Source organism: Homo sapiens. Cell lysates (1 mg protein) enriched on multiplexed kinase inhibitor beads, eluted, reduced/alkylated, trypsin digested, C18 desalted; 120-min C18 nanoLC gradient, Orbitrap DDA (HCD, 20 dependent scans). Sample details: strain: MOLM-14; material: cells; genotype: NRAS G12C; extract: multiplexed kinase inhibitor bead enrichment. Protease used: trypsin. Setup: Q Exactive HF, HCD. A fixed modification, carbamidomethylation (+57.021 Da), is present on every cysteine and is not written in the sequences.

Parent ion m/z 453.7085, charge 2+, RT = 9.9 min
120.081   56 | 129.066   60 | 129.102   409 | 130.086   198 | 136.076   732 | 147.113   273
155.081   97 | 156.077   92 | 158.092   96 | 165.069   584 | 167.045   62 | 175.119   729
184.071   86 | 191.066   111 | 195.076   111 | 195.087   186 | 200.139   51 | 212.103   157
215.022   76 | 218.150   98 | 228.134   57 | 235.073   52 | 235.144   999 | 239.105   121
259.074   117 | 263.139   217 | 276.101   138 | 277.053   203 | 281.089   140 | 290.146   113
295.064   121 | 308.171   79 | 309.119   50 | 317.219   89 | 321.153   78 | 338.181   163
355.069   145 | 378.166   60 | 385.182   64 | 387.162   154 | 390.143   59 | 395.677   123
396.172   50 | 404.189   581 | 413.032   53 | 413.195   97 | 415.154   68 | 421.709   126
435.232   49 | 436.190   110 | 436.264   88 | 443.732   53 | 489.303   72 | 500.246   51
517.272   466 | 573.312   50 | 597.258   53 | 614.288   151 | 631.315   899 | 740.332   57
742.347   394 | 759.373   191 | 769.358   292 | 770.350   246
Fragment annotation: 175.119 [y1 +R], 290.146 [y2 +D], 404.189 [y3 +N], 517.272 [y4 +L], 631.315 [y5 +N], 759.373 [y6 +Q], 276.101 [b2 +M(ox)Q], 390.143 [b3 +N], 158.092 [y1-NH3], 387.162 [y3-NH3], 500.246 [y4-NH3], 614.288 [y5-NH3], 742.347 [y6-NH3], 212.103 [b2-CH4SO], 259.074 [b2-NH3], 421.709 [parent-CH4SO^2+]
Sequence: M(ox)QNLNDR [firm, 99%]
Molecular formula: C34H59N13O14S | Theoretical neutral mass: 905.4025 Da | Cleavages seen: 6 of 6 | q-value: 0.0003 | Cleavage: one end was not made by the enzyme | Residues the ladder does not order: none